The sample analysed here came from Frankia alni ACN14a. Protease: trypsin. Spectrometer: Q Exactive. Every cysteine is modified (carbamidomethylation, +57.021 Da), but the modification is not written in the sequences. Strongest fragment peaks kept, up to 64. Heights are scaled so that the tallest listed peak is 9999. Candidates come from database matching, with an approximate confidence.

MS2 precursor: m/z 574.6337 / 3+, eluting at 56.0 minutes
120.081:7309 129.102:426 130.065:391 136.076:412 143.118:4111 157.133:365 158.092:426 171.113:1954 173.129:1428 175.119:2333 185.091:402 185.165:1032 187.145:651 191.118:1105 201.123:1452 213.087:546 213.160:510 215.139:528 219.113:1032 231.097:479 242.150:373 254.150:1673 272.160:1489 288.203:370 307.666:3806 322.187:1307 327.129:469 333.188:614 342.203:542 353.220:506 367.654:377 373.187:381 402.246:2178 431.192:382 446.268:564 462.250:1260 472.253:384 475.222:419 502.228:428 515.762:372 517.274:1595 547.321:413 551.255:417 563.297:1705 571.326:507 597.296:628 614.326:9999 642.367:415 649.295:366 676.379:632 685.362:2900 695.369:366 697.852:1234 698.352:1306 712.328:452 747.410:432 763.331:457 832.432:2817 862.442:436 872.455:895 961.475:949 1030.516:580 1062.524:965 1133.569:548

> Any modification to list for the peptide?
None.

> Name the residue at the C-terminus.
Arginine, symbol R.

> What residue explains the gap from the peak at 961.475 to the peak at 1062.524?
Observed difference: 101.049. Matching residue: threonine (T). Residue mass: 101.048.

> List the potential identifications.
GLTVAFATEFAPDNIR, 99%

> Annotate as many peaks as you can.
120.081 [Imm-F]; 143.118 [a(2)]; 158.092 [y(1)-NH3]; 171.113 [b(2)]; 173.129 [internal-TV-CO]; 175.119 [y(1)]; 185.091 [internal-PD-CO]; 187.145 [internal-LT-CO]; 191.118 [internal-AF-CO]; 201.123 [internal-TV]; 213.087 [internal-PD]; 215.139 [internal-LT]; 219.113 [internal-AF]; 231.097 [internal-TE]; 254.150 [b(3)-H2O]; 272.160 [b(3)]; 288.203 [y(2)]; 307.666 [y(5)++]; 327.129 [internal-PDN]; 353.220 [b(4)-H2O]; 402.246 [y(3)]; 431.192 [internal-FAPD]; 517.274 [y(4)]; 571.326 [b(6)-H2O]; 597.296 [y(5)-NH3]; 614.326 [y(5)]; 642.367 [b(7)-H2O]; 685.362 [y(6)]; 832.432 [y(7)]; 872.455 [b(9)-H2O]; 961.475 [y(8)]; 1062.524 [y(9)]; 1133.569 [y(10)]

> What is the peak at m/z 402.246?
m/z: 402.246 | Ion: y(3) | Description: the last 3 residues (NIR), charge 1+